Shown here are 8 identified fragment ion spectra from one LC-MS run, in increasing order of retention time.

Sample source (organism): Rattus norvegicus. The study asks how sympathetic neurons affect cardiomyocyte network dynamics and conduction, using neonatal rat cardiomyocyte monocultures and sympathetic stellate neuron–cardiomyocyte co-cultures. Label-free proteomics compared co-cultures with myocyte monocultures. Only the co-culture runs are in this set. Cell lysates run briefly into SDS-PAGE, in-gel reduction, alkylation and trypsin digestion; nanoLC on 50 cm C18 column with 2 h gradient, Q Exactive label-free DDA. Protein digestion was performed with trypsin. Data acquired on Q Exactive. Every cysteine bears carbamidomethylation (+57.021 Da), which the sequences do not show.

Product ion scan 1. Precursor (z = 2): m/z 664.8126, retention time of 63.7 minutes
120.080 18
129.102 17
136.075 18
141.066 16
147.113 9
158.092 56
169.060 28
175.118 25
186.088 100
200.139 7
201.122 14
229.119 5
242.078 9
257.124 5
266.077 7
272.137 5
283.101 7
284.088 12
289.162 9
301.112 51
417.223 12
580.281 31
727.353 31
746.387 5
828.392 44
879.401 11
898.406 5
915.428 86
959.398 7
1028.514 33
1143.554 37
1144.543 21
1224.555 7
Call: NADLSTFYQNR
Posterior probability: 0.99
Modified residues: none | Theoretical neutral mass: 1327.6157 Da | Order not shown by the fragments: N1-A2
Annotated peaks:
| m/z | ion |
|---|---|
| 120.080 | F immonium |
| 136.075 | Y immonium |
| 158.092 | a2 |
| 169.060 | b2-NH3 |
| 175.118 | y1 |
| 186.088 | b2 |
| 201.122 | int LS |
| 229.119 | int DL |
| 272.137 | y2-NH3 |
| 283.101 | b3-H2O |
| 284.088 | b3-NH3 |
| 289.162 | y2 |
| 301.112 | b3 |
| 417.223 | y3 |
| 580.281 | y4 |
| 727.353 | y5 |
| 828.392 | y6 |
| 898.406 | y7-NH3 |
| 915.428 | y7 |
| 1028.514 | y8 |
| 1143.554 | y9 |

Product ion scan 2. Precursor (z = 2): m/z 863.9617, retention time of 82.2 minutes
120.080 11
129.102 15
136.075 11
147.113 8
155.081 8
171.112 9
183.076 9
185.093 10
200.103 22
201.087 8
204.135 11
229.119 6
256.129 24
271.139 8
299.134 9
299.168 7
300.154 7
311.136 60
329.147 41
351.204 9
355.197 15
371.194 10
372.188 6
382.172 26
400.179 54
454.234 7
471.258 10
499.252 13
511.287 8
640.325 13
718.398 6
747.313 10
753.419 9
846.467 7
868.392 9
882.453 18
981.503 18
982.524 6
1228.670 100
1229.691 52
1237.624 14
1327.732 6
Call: EAQAVPATLQELEVTK
Posterior probability: 0.90
Modified residues: none | Theoretical neutral mass: 1725.9149 Da | Order not shown by the fragments: E1-A2, P6-L9, E11-T15
Annotated peaks:
| m/z | ion |
|---|---|
| 129.102 | y1-H2O |
| 147.113 | y1 |
| 171.112 | int AV |
| 183.076 | b2-H2O |
| 200.103 | int AQ |
| 201.087 | b2 |
| 229.119 | int EV |
| 271.139 | int AQA |
| 311.136 | b3-H2O |
| 329.147 | b3 |
| 371.194 | int LQE |
| 372.188 | a4 |
| 382.172 | b4-H2O |
| 400.179 | b4 |
| 471.258 | a5 |
| 499.252 | b5 |
| 511.287 | int PATLQ |
| 718.398 | y6 |
| 846.467 | y7 |
| 1228.670 | y11 |
| 1327.732 | y12 |

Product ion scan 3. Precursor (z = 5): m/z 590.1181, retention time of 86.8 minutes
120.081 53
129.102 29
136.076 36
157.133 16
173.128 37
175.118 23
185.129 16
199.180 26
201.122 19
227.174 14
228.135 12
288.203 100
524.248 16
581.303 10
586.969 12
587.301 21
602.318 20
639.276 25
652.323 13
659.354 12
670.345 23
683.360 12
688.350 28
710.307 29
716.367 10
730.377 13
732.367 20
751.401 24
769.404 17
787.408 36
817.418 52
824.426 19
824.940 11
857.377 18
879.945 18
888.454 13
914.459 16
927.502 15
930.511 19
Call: LSKEETVLATVQALHTASHLSQQADLR
Posterior probability: 0.99
Modified residues: none | Theoretical neutral mass: 2945.5570 Da | Organism: Rattus norvegicus | Order not shown by the fragments: L1-S2, K3-E5, L8-A9, T10-V11, A13-L14, H15-H19, Q23-D25
Annotated peaks:
| m/z | ion |
|---|---|
| 157.133 | int LA-CO |
| 173.128 | a2 |
| 175.118 | y1 |
| 185.129 | int LA |
| 201.122 | b2 |
| 228.135 | int VQ |
| 288.203 | y2 |
| 587.301 | b5 |
| 602.318 | y5 |
| 659.354 | y18+++ |
| 670.345 | b6-H2O |
| 688.350 | b6 |
| 730.377 | y6 |
| 732.367 | y13++ |
| 769.404 | b7-H2O |
| 787.408 | b7 |
| 817.418 | y7 |
| 824.426 | y15++ |
| 879.945 | y16-NH3++ |
| 888.454 | y16++ |
| 930.511 | y8 |
Probably co-isolated: APVPTGEVYFADSFDR (3+), giving b7 652.323, y6 710.307, y7 857.377, b9 914.459

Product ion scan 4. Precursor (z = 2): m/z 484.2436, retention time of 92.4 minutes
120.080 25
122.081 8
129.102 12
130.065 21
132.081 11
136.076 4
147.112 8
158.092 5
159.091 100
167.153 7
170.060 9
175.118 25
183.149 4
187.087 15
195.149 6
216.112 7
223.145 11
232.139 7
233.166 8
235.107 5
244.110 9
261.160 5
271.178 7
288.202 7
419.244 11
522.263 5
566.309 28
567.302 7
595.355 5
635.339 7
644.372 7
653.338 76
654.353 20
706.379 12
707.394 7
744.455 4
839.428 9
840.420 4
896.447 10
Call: AGWSFMLR
Posterior probability: 0.99
Modified residues: none | Theoretical neutral mass: 966.4746 Da | Order not shown by the fragments: none
Annotated peaks:
| m/z | ion |
|---|---|
| 120.080 | F immonium |
| 158.092 | y1-NH3 |
| 159.091 | W immonium |
| 175.118 | y1 |
| 216.112 | int GW-CO |
| 235.107 | int SF |
| 244.110 | int GW |
| 271.178 | y2-NH3 |
| 288.202 | y2 |
| 419.244 | y3 |
| 566.309 | y4 |
| 635.339 | y5-H2O |
| 653.338 | y5 |
| 839.428 | y6 |
| 896.447 | y7 |

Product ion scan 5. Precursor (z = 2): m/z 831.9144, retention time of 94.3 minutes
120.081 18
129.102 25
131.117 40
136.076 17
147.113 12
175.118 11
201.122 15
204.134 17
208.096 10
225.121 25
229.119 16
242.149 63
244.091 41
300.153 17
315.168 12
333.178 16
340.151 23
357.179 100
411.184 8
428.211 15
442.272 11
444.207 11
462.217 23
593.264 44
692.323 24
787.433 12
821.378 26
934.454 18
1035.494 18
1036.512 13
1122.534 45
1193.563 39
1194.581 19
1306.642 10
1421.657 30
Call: LQDLASTIEVMEEGK
Posterior probability: 0.99
Modified residues: none | Theoretical neutral mass: 1661.8182 Da | Organism: Rattus norvegicus | Order not shown by the fragments: L1-Q2
Annotated peaks:
| m/z | ion |
|---|---|
| 129.102 | y1-H2O |
| 147.113 | y1 |
| 201.122 | int DL-CO |
| 204.134 | y2 |
| 225.121 | b2-NH3 |
| 229.119 | int DL |
| 242.149 | b2 |
| 244.091 | int QD |
| 300.153 | int DLA |
| 315.168 | y3-H2O |
| 333.178 | y3 |
| 340.151 | b3-NH3 |
| 357.179 | b3 |
| 411.184 | y7++ |
| 428.211 | int QDLA |
| 444.207 | y4-H2O |
| 462.217 | y4 |
| 593.264 | y5 |
| 692.323 | y6 |
| 821.378 | y7 |
| 934.454 | y8 |
| 1035.494 | y9 |
| 1122.534 | y10 |
| 1193.563 | y11 |
| 1306.642 | y12 |
| 1421.657 | y13 |

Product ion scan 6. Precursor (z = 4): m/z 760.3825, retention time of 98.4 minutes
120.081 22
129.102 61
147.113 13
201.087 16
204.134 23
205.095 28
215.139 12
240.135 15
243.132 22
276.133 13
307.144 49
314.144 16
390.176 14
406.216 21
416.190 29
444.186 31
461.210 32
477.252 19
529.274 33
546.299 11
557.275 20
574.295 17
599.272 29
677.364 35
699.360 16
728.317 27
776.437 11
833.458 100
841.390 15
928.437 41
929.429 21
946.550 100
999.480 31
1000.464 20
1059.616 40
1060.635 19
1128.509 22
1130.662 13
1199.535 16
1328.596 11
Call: KQLEAEKLELQSALEEAEASLEHEEGK
Posterior probability: 0.90
Modified residues: none | Theoretical neutral mass: 3037.5092 Da | Order not shown by the fragments: K1-E6, K7-E15, H23-E25
Annotated peaks:
| m/z | ion |
|---|---|
| 129.102 | y1-H2O |
| 147.113 | y1 |
| 204.134 | y2 |
| 240.135 | b2-NH3 |
| 599.272 | y5 |
| 699.360 | b6 |
| 728.317 | y6 |
| 841.390 | y7 |
| 928.437 | y8 |
| 999.480 | y9 |
| 1128.509 | y10 |
| 1199.535 | y11 |
| 1328.596 | y12 |

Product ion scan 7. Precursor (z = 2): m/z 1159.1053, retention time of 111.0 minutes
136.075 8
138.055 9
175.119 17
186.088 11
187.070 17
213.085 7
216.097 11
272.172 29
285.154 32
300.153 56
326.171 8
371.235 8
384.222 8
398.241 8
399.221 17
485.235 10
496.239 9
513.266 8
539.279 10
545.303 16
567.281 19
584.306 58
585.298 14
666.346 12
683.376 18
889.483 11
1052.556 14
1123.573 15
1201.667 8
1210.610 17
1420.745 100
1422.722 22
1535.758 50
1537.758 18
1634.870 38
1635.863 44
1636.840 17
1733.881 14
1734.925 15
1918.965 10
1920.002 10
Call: DALVNAVVDPLSAYSSAVSSVPR
Posterior probability: 0.99
Modified residues: none | Theoretical neutral mass: 2316.1961 Da | Organism: Rattus norvegicus | Order not shown by the fragments: D1-A2, P10-L11, S15-V18
Annotated peaks:
| m/z | ion |
|---|---|
| 136.075 | Y immonium |
| 175.119 | y1 |
| 186.088 | int NA |
| 187.070 | b2 |
| 213.085 | int DP |
| 272.172 | y2 |
| 285.154 | int VNA |
| 300.153 | b3 |
| 326.171 | int DPL |
| 371.235 | y3 |
| 384.222 | int VNAV |
| 398.241 | int ALVN |
| 399.221 | b4 |
| 496.239 | b5-NH3 |
| 513.266 | b5 |
| 545.303 | y5 |
| 567.281 | b6-NH3 |
| 584.306 | b6 |
| 666.346 | b7-NH3 |
| 683.376 | b7 |
| 889.483 | y9 |
| 1052.556 | y10 |
| 1123.573 | y11 |
| 1210.610 | y12 |
| 1420.745 | y14 |
| 1535.758 | y15 |
| 1634.870 | y16 |
| 1635.863 | y16 isotope |
| 1733.881 | y17 |
| 1918.965 | y19 |

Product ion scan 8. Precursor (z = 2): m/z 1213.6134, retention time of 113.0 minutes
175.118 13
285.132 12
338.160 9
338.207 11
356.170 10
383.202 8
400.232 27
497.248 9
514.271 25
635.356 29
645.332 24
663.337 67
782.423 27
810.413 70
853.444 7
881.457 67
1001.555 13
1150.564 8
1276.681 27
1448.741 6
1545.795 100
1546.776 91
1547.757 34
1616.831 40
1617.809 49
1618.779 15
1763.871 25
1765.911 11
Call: [Gln->pyro-Glu]-QLISTHFAPGDFQGFALVNPQR
Posterior probability: 0.90
Modified residues: cyclisation to pyroglutamate on the N-terminus | Theoretical neutral mass: 2425.2179 Da | Organism: Rattus norvegicus | Order not shown by the fragments: Q1-I3, S4-H6, G10-D11, F12-Q13, G14-V18, P20-Q21
Annotated peaks:
| m/z | ion |
|---|---|
| 175.118 | y1 |
| 338.207 | b3 |
| 356.170 | int HFA |
| 383.202 | y3-NH3 |
| 400.232 | y3 |
| 497.248 | y4-NH3 |
| 514.271 | y4 |
| 635.356 | a6 |
| 645.332 | b6-H2O |
| 663.337 | b6 |
| 782.423 | a7 |
| 810.413 | b7 |
| 881.457 | b8 |
| 1001.555 | y9 |
| 1150.564 | b11 |
| 1276.681 | y11 |
| 1448.741 | y13 |
| 1545.795 | y14 |
| 1616.831 | y15 |
| 1763.871 | y16 |